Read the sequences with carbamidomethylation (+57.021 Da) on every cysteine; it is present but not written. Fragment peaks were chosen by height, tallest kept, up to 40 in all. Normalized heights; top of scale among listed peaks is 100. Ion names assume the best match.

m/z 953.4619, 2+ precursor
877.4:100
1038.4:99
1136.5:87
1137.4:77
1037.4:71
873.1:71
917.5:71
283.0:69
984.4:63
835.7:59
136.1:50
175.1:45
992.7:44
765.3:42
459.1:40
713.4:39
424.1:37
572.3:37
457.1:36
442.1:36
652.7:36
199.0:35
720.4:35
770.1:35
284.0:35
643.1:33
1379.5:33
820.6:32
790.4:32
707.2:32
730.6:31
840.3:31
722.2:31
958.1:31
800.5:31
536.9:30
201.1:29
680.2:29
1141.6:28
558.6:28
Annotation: 175.1 y(1); 283.0 a(2); 459.1 y(4); 572.3 y(5); 790.4 y(7); 877.4 y(8); 1037.4 y(9); 1136.5 y(10); 1137.4 y(10) M+1; 1379.5 y(13)
Assignment: YFESGSVVCSFALAVNR - secure, 99%
Modifications: only the fixed ones
Formula: C85H128N22O26S
Bond coverage: 8 of 16
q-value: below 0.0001
Measured neutral mass: 1904.909 Da
Order not fixed by the main ion series: Y1-S4, G5-V7, F11-A12, A14-N16

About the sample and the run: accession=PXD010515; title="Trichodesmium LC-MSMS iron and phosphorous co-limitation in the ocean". Source species: Trichodesmium erythraeum IMS101. Conditions of this sample: strain: IMS101. Enzymatic digestion was performed using trypsin. Spectrometer: Orbitrap Fusion. Low-resolution MS/MS; allow 0.5 m/z on fragment masses.